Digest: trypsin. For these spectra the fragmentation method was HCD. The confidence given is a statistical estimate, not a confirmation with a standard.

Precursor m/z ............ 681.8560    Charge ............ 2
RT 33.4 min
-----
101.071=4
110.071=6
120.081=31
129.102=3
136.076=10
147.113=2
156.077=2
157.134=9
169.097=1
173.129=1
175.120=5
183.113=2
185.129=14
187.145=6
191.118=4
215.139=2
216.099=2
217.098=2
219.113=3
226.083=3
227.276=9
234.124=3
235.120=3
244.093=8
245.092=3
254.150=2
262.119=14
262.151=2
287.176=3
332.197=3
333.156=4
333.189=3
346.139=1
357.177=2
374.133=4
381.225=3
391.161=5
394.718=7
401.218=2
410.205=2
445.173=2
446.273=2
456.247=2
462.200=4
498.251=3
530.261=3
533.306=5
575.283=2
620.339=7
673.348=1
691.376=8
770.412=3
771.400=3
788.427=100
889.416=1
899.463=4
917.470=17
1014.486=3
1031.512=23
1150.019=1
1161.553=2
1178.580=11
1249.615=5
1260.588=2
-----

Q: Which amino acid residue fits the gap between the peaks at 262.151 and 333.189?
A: The interval measures 71.038 and matches alanine (A), residue mass 71.037.

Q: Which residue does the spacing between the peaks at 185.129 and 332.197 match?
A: Gap of 147.068 observed, consistent with residue mass 147.068 for phenylalanine (F).

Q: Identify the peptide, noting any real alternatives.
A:
- IAFNEPASSLASR: 0.99

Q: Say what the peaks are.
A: 175.120 = y1, 262.151 = y2, 333.189 = y3, 446.273 = y4, 533.306 = y5, 620.339 = y6, 691.376 = y7, 788.427 = y8, 394.718 = y8++, 917.470 = y9, 1031.512 = y10, 1178.580 = y11, 1249.615 = y12, 185.129 = b2, 332.197 = b3, 575.283 = b5, 770.412 = y8-H2O, 771.400 = y8-NH3, 899.463 = y9-H2O, 1014.486 = y10-NH3, 1161.553 = y11-NH3, 157.134 = a2, 673.348 = precursor-NH3++, 169.097 = int. PA, 191.118 = int. AF-CO, 216.099 = int. NE-CO, 219.113 = int. AF, 226.083 = int. NE-H2O, 234.124 = int. FN-CO, 244.093 = int. NE, 262.119 = int. FN, 333.156 = int. AFN, 391.161 = int. FNE, 456.247 = int. PASSL, 462.200 = int. AFNE, 120.081 = imm F

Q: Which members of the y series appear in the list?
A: y1, y2, y3, y4, y5, y6, y7, y8, y9, y10, y11 and y12.

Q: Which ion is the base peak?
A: The m/z 788.427 peak is y8, meaning the last 8 residues (PASSLASR), charge 1+.